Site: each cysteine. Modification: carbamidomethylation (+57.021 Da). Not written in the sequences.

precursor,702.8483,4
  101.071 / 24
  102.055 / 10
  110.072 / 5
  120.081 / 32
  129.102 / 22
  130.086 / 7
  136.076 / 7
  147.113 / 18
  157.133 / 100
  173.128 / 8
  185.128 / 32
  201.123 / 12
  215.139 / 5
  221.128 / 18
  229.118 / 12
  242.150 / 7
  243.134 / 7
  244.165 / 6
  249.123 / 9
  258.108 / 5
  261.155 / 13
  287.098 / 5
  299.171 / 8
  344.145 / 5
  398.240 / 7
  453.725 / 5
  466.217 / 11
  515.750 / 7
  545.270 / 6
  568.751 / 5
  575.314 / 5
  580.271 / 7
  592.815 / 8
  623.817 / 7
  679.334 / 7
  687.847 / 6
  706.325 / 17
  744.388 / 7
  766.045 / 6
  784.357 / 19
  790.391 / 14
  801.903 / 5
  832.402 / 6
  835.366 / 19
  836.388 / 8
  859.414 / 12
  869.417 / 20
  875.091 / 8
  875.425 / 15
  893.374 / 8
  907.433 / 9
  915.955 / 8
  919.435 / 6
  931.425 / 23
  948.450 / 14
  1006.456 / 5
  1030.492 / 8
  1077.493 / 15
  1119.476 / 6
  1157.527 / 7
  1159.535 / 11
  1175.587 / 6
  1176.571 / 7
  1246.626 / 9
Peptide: ALQEAHQQALDDLQAEEDKVNSLNK selected as M+1
Est. probability: 35%
Could also be: ALQEAHQ(+0.98)QALDDLQAEEDKVNSLNK [20%]; ALQEAHQQ(+0.98)ALDDLQAEEDKVNSLNK [20%]; ALQ(+0.98)EAHQQALDDLQAEEDKVNSLNK [20%]
Measured neutral mass: 2807.364 Da (M+1 peak)
Marked peaks, assuming the first:
  101.071 / 24 "imm(Q)"
  102.055 / 10 "imm(E)"
  110.072 / 5 "imm(H)"
  120.081 / 32 "none"
  129.102 / 22 "y1-H2O"
  130.086 / 7 "y1-NH3"
  136.076 / 7 "none"
  147.113 / 18 "y1"
  157.133 / 100 "a2"
  173.128 / 8 "none"
  185.128 / 32 "b2"
  201.123 / 12 "none"
  215.139 / 5 "none"
  221.128 / 18 "none"
  229.118 / 12 "none"
  242.150 / 7 "none"
  243.134 / 7 "none"
  244.165 / 6 "none"
  249.123 / 9 "none"
  258.108 / 5 "none"
  261.155 / 13 "y2"
  287.098 / 5 "none"
  299.171 / 8 "none"
  344.145 / 5 "int LDD"
  398.240 / 7 "none"
  453.725 / 5 "b8^2+"
  466.217 / 11 "none"
  515.750 / 7 "none"
  545.270 / 6 "none"
  568.751 / 5 "none"
  575.314 / 5 "y5"
  580.271 / 7 "none"
  592.815 / 8 "none"
  623.817 / 7 "y11^2+"
  679.334 / 7 "y12-NH3^2+"
  687.847 / 6 "y12^2+"
  706.325 / 17 "none"
  744.388 / 7 "y13^2+"
  766.045 / 6 "none"
  784.357 / 19 "none"
  790.391 / 14 "none"
  801.903 / 5 "y14^2+"
  832.402 / 6 "y22^3+"
  835.366 / 19 "none"
  836.388 / 8 "none"
  859.414 / 12 "y15^2+"
  869.417 / 20 "none"
  875.091 / 8 "y23^3+"
  875.425 / 15 "y23^3+ isotope"
  893.374 / 8 "none"
  907.433 / 9 "none"
  915.955 / 8 "y16^2+"
  919.435 / 6 "none"
  931.425 / 23 "none"
  948.450 / 14 "none"
  1006.456 / 5 "none"
  1030.492 / 8 "none"
  1077.493 / 15 "none"
  1119.476 / 6 "none"
  1157.527 / 7 "none"
  1159.535 / 11 "none"
  1175.587 / 6 "y10"
  1176.571 / 7 "none"
  1246.626 / 9 "y11"

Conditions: Derived from Homo sapiens. The peptides come from proteins digested with trypsin. Fragmentation technique: HCD.